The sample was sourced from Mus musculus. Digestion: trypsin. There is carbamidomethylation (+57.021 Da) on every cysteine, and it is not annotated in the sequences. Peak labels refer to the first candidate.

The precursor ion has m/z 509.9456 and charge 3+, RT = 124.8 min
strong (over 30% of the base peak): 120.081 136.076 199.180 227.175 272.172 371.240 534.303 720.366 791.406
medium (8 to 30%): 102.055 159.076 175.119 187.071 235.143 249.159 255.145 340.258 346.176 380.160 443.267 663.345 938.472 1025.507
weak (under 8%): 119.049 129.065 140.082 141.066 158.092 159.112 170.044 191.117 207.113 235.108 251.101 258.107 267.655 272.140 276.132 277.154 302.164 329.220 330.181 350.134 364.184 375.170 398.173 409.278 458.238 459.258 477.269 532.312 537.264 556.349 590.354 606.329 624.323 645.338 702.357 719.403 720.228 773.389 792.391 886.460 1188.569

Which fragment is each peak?
immonium E at 102.055, immonium F at 120.081, int AG at 129.065, immonium Y at 136.076, y1-NH3 at 158.092, int GE-CO at 159.076, y1 at 175.119, int GE at 187.071, a2 at 199.180, int SF-CO at 207.113, b2 at 227.175, int SF at 235.108, int IY-CO at 249.159, int YS at 251.101, y2-NH3 at 255.145, int AGE at 258.107, y4²⁺ at 267.655, y2 at 272.172, int FAG at 276.132, int IY at 277.154, b3 at 340.258, int IYS-H2O at 346.176, int GEY at 350.134, int IYS at 364.184, y3 at 371.240, int YSF-H2O at 380.160, int YSF at 398.173, int LIYS at 477.269, y4 at 534.303, b5 at 590.354, y5-H2O at 645.338, y5 at 663.345, y6-H2O at 702.357, y6 at 720.366, y7-H2O at 773.389, y7 at 791.406, y8 at 938.472, y9 at 1025.507, y10 at 1188.569

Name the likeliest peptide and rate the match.
LLIYSFAGEYVPR
Reliability: confident, 99%